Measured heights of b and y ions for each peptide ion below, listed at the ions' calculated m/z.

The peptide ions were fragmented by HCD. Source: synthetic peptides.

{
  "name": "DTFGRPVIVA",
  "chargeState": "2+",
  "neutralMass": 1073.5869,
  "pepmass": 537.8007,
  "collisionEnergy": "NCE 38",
  "mz_array": [189.123, 217.082, 302.207, 337.666, 387.201, 421.172, 443.743, 577.273, 654.430, 674.326, 711.451, 773.394, 886.478, 985.547],
  "intensity_array": [530, 220, 10, 70, 40, 10, 30, 250, 10, 40, 260, 820, 1000, 30],
  "label": ["y2", "b2", "y3", "b6++", "b7++", "b4", "b8++", "b5", "y6", "b6", "y7", "b7", "b8", "b9"]
}

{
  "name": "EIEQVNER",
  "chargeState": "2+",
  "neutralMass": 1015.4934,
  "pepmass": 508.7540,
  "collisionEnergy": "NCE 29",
  "mz_array": [175.119, 243.134, 259.140, 304.162, 323.169, 372.177, 387.691, 418.204, 444.233, 500.235, 517.273, 645.331, 774.374, 887.458],
  "intensity_array": [140, 190, 20, 160, 40, 30, 40, 890, 20, 70, 770, 590, 1000, 20],
  "label": ["y1", "b2", "y4++", "y2", "y5++", "b3", "y6++", "y3", "y7++", "b4", "y4", "y5", "y6", "y7"]
}

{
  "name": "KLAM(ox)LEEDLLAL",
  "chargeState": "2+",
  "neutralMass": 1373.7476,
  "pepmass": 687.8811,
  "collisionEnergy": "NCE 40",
  "mz_array": [132.102, 203.139, 242.186, 313.223, 316.223, 351.696, 416.218, 460.259, 473.731, 573.343, 702.385, 831.428, 946.455, 1059.539, 1172.623],
  "intensity_array": [600, 710, 40, 70, 10, 30, 20, 110, 40, 170, 180, 120, 1000, 500, 20],
  "label": ["y1", "y2", "b2", "b3", "y3", "b6++", "b7++", "b4", "b8++", "b5", "b6", "b7", "b8", "b9", "b10"]
}

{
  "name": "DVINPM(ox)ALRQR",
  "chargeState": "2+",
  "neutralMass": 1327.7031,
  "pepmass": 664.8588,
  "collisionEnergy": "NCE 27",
  "mz_array": [175.119, 215.103, 303.178, 328.187, 442.230, 444.248, 459.279, 501.269, 557.811, 607.345, 887.488, 1026.540, 1154.599],
  "intensity_array": [190, 230, 70, 150, 80, 160, 30, 90, 80, 1000, 80, 50, 80],
  "label": ["y1", "b2", "y2", "b3", "b4", "y7++", "y3", "y8++", "y9++", "y10++", "y7", "b9", "b10"]
}

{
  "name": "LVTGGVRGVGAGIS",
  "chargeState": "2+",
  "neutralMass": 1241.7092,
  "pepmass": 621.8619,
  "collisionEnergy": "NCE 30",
  "mz_array": [106.050, 213.160, 219.134, 276.155, 314.207, 371.229, 404.214, 428.250, 484.288, 512.799, 515.786, 683.420, 716.405, 740.441, 815.473, 839.510, 872.495, 896.531, 929.516, 967.568, 1024.590, 1030.564, 1129.632, 1137.674],
  "intensity_array": [60, 540, 70, 30, 80, 10, 30, 20, 20, 140, 20, 40, 70, 20, 20, 130, 70, 50, 220, 130, 800, 1000, 30, 40],
  "label": ["y1", "b2", "y2", "y3", "b3", "b4", "y5", "b5", "b11++", "b12++", "y12++", "b7", "y8", "b8", "y9", "b9", "y10", "b10", "y11", "b11", "b12", "y12", "y13", "b13"]
}